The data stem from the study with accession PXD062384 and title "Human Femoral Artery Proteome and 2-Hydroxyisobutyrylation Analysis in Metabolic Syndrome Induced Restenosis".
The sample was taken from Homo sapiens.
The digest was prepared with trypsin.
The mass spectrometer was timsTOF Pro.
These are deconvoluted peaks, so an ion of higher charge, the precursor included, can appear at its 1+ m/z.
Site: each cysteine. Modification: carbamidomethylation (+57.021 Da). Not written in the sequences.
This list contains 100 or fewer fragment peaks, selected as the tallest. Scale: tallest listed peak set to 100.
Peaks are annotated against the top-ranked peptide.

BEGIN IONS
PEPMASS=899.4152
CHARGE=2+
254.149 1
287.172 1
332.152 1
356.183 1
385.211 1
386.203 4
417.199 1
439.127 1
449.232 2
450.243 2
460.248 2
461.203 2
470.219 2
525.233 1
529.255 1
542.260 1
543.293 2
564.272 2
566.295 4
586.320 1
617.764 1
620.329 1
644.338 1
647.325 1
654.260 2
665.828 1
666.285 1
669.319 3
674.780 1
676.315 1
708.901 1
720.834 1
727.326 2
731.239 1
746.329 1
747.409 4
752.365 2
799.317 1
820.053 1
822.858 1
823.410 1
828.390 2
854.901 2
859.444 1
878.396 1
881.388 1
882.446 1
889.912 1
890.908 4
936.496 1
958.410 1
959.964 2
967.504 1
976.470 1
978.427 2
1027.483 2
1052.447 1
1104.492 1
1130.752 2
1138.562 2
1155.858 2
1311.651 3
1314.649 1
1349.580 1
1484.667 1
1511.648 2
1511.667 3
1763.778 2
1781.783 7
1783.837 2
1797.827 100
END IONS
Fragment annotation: 449.232 y5; 727.326 y7; 978.427 y9; 617.764 y11++; 674.780 y12++; 1511.648 y13; 287.172 b2; 450.243 b3; 564.272 b4; 1349.580 b10; 666.285 b10-H2O++; 890.908 prec-NH3++
Match: (+26.02)-IFYNQQNHYDGSTGK [40%]